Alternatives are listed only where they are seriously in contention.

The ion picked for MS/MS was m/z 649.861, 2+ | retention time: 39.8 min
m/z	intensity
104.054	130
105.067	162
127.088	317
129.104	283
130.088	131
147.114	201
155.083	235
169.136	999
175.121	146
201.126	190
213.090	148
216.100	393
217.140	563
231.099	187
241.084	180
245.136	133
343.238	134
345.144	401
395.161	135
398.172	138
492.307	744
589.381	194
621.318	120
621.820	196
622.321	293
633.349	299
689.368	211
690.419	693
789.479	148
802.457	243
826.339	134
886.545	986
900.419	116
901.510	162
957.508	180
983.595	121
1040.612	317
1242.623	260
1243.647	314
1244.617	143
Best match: EEGPPVTTVLTR (high, 99%)
Calculated mass: 1297.6878 Da
Explained intensity: 35%
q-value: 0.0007
Termini: one end was not made by the enzyme
Order not fixed by the main ion series: T8-T11
What each peak is: y8 886.545, y9 2+ 492.307, y6 690.419, y10 1040.612, y5 589.381, a2 231.099, b2-H2O 241.084, y7 789.479, y1 175.121, b4-H2O 395.161, y9 983.595

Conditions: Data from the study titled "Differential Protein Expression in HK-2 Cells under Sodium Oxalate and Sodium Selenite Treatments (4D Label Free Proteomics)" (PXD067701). Material from Homo sapiens was analysed. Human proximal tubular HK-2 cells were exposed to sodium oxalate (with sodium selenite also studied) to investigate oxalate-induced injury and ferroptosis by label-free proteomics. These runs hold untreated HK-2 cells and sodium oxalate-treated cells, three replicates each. Experimental condition: strain: HK-2; material: cells. Protease: trypsin. The instrument was Q Exactive, and the fragmentation method was HCD.